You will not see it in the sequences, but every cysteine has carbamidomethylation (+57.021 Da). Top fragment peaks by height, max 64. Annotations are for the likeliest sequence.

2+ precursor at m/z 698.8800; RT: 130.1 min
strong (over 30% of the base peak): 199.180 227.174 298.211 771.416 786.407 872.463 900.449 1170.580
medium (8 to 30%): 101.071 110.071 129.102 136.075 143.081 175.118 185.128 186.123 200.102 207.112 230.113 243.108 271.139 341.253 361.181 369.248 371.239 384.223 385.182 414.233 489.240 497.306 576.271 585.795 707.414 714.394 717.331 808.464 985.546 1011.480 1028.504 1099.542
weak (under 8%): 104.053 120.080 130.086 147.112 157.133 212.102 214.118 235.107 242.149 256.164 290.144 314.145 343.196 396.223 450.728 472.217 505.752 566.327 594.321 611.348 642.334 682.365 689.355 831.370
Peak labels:
m/z 175.12: y1
m/z 290.14: y2
m/z 361.18: y3
m/z 489.24: y4
m/z 576.27: y5
m/z 689.36: y6
m/z 786.41: y7
m/z 900.45: y8
m/z 450.73: y8^2
m/z 1028.50: y9
m/z 1099.54: y10
m/z 1170.58: y11
m/z 585.80: y11^2
m/z 642.33: y12^2
m/z 227.17: b2
m/z 298.21: b3
m/z 369.25: b4
m/z 497.31: b5
m/z 611.35: b6
m/z 472.22: y4-17
m/z 1011.48: y9-17
m/z 505.75: y9-18^2
m/z 594.32: b6-17
m/z 199.18: a2
m/z 341.25: a4
m/z 143.08: AA internal
m/z 157.13: LA-28 internal
m/z 185.13: LA internal
m/z 200.10: AQ internal
m/z 212.10: NP internal
m/z 243.11: QN internal
m/z 256.16: LAA internal
m/z 271.14: AAQ internal
m/z 314.15: AQN internal
m/z 384.22: LAAQ internal
m/z 385.18: AAQN internal
m/z 101.07: imm(Q)
First choice: LLAAQNPLSQADR
ID confidence: secure, 99%
Not ruled out: none
Modified residues: none | Cleavages seen: 12 of 12 | Source protein: Splicing factor 3B subunit 4 (SF3B4, Q15427) | Protein's organism: Homo sapiens | Neutral mass: 1395.745 Da | Residues the ladder does not order: none

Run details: In terms of species, the sample is from Homo sapiens. The sample: strain: K562; material: nuclei; treatment: UV crosslinking; dose: 0.4 J/cm2 UVC; extract: serial poly(A) RNA interactome capture; method: nanoLC-MS/MS Q Exactive Plus, data-dependent; fraction: strong anion exchange pH 11. Digested with trypsin. MS/MS fragmentation: HCD.